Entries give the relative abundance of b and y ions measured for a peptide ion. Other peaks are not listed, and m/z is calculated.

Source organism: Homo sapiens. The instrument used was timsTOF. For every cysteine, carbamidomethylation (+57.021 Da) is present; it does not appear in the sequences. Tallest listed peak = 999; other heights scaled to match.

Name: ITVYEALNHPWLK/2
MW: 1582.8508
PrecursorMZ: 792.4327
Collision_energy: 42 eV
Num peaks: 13
260.20 547 y2
314.21 768 b3
477.27 620 b4
543.33 999 y4
677.35 442 b6
680.39 757 y5
794.43 231 y6
907.51 715 y7
978.55 799 y8
1041.54 536 b9
1107.59 988 y9
1270.66 410 y10
1369.73 631 y11

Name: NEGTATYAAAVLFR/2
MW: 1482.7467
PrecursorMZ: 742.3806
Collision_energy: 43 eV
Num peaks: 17
244.09 250 b2
301.11 579 b3
402.16 342 b4
435.27 697 y3
473.20 683 b5
534.34 453 y4
574.25 493 b6
605.38 145 y5
676.41 874 y6
747.45 999 y7
808.35 263 b8
910.51 683 y8
950.42 683 b10
1011.56 381 y9
1082.60 322 y10
1183.65 158 y11
1240.67 184 y12

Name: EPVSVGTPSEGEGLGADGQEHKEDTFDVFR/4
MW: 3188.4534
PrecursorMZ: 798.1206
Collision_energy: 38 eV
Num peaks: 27
413.20 576 b4
421.26 670 y3
512.27 335 b5
569.29 443 b6
647.31 417 y10^2
670.34 613 b7
711.84 329 y11^2
784.40 455 y6
804.38 461 y13^2
854.43 303 b9
861.89 759 y14^2
897.41 809 y15^2
899.43 461 y7
925.92 999 y16^2
983.47 790 b10
1010.97 986 y18^2
1028.47 322 y8
1040.49 367 b11
1075.49 221 y19^2
1104.00 240 y20^2
1156.56 215 y9
1168.52 544 y21^2
1169.53 354 b12
1212.04 424 y22^2
1226.55 278 b13
1260.57 538 y23^2
1422.66 120 y11

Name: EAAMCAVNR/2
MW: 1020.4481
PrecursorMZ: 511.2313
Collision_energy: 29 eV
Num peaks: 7
289.16 586 y2
388.23 678 y3
459.27 999 y4
619.30 733 y5
750.34 449 y6
821.38 999 y7
847.34 486 b8

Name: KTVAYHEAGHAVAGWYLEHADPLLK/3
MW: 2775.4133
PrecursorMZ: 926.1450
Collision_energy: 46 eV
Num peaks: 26
260.20 367 y2
470.33 353 y4
547.77 122 b10^2
563.32 482 b5
583.29 530 b11^2
585.36 999 y5
632.83 578 b12^2
656.40 476 y6
668.34 584 b13^2
700.38 340 b6
793.46 177 y7
829.42 340 b7
910.48 394 y16^2
922.50 449 y8
957.48 401 b9
992.49 442 b18^2
1035.58 462 y9
1039.03 367 y19^2
1094.54 428 b10
1154.05 428 b21^2
1189.09 503 y21^2
1264.64 61 b12
1324.67 449 y24^2
1392.70 231 b14
1441.75 177 y12
1611.85 279 y14

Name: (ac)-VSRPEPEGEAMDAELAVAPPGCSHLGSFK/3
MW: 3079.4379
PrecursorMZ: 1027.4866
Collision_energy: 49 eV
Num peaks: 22
385.22 487 b3
593.79 330 y11^2
611.31 644 b5
629.31 850 y12^2
670.79 446 b12^2
706.31 636 b13^2
770.83 999 b14^2
775.41 429 y7
827.37 677 b15^2
837.41 644 b7
862.89 834 b16^2
894.43 74 b8
935.44 537 y8
992.46 669 y9
996.47 289 b19^2
1023.47 462 b9
1089.51 264 y10
1094.01 74 y21^2
1094.51 644 b10
1186.57 520 y11
1257.60 281 y12
1340.58 570 b12

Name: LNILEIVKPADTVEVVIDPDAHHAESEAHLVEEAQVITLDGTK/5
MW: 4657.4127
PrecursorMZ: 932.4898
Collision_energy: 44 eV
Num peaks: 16
305.18 686 y3
341.22 808 b3
420.21 460 y4
454.30 460 b4
583.34 625 b5
634.34 695 y6
654.38 295 b12^2
703.92 339 b13^2
747.42 660 y7
768.44 999 b14^2
795.50 686 b7
817.97 417 b15^2
846.49 565 y8
923.59 226 b8
1243.12 356 y23^2
1535.87 504 b14